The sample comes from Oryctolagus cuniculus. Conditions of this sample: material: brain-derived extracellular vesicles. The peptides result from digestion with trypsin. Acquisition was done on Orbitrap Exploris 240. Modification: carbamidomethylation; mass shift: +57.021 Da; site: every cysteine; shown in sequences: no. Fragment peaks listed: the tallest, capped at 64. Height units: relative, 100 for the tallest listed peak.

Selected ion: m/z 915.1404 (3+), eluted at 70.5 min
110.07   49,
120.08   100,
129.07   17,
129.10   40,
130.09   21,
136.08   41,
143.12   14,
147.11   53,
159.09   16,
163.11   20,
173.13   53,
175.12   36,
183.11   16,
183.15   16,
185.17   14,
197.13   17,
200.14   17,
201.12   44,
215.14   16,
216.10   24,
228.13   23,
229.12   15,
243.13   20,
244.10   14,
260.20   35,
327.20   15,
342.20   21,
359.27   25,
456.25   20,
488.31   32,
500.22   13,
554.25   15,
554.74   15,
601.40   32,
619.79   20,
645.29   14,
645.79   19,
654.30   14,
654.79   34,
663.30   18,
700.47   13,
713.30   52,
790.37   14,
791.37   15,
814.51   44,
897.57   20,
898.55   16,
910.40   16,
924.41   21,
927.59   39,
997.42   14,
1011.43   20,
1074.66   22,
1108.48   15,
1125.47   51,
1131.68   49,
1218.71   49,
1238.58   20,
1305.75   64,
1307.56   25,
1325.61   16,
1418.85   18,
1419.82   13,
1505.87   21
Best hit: GASISHCPNSNLSLSSGFLNVLEVLK
Certainty: 99%
Error: -0.6 ppm
Intensity explained: 79%
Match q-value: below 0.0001
Protein match: Guanine deaminase (GDA, G1T386)
Protein's organism: Oryctolagus cuniculus
Identified fragments: 120.08 F immonium | 1305.75 y12 | 173.13 int. SI-CO | 147.11 y1 | 713.30 b7 | 1125.47 b11 | 1131.68 y10 | 1218.71 y11 | 110.07 H immonium | 814.51 y7 | 201.12 int. SI | 129.10 y1-H2O | 927.59 y8 | 260.20 y2 | 654.79 b13-NH3(2+) | 601.40 y5 | 488.31 y4 | 359.27 y3 | 1307.56 b13-H2O | 216.10 b3 | 228.13 int. NL | 1074.66 y9 | 130.09 y1-NH3 | 1505.87 y14 | 342.20 int. VLE | 924.41 b9 | 619.79 b12(2+) | 243.13 int. LE | 1011.43 b10 | 1238.58 b12 | 456.25 int. NVLE | 1418.85 y13 | 663.30 b13(2+) | 200.14 int. NL-CO | 129.07 b2 | 1325.61 b13 | 215.14 int. LE-CO | 183.11 int. SI-H2O | 554.74 b11-NH3(2+) | 229.12 int. EV | 554.25 b11-H2O(2+) | 327.20 int. LNV | 654.30 b13-H2O(2+) | 700.47 y6